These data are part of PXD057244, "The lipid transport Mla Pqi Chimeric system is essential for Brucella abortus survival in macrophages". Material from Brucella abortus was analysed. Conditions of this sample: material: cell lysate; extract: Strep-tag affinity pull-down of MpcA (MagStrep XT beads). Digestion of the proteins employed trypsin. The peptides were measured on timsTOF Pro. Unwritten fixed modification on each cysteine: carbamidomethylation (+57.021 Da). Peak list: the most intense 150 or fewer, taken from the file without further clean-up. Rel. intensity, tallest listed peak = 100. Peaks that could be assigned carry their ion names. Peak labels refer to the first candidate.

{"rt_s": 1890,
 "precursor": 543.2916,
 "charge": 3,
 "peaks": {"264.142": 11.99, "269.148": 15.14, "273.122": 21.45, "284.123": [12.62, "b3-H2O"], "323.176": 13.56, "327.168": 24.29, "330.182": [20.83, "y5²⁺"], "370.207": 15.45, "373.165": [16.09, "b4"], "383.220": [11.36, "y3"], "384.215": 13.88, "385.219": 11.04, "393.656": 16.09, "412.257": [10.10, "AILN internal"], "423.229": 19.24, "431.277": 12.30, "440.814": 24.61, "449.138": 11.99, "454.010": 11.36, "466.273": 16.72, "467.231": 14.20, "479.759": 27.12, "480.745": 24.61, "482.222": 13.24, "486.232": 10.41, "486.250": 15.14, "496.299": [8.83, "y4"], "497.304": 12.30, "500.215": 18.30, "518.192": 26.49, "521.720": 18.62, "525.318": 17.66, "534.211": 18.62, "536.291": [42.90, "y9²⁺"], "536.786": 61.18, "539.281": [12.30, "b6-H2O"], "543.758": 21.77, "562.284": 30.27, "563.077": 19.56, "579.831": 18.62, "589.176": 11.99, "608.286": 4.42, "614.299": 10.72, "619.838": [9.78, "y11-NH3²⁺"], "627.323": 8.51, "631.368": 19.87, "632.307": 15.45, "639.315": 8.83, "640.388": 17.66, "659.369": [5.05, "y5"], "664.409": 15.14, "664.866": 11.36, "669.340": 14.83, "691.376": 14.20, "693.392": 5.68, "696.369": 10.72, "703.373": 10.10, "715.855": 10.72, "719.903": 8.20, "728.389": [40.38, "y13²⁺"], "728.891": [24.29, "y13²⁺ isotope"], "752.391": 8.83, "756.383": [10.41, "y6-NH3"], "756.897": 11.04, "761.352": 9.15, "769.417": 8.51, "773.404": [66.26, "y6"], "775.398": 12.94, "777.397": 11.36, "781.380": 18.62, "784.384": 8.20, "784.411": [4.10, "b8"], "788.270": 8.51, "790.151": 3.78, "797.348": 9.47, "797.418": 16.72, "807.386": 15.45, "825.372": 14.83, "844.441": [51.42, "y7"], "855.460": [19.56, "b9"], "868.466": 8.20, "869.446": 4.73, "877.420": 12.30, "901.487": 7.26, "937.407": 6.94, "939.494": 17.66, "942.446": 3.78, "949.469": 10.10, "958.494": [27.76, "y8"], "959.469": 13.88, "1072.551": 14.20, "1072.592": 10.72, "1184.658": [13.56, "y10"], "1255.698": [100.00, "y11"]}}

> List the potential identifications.
ATEAAILNANYIAHR - high

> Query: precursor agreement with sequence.
Calc. m/z 543.2899, error +3.2 ppm.

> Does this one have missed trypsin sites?
Count: 0.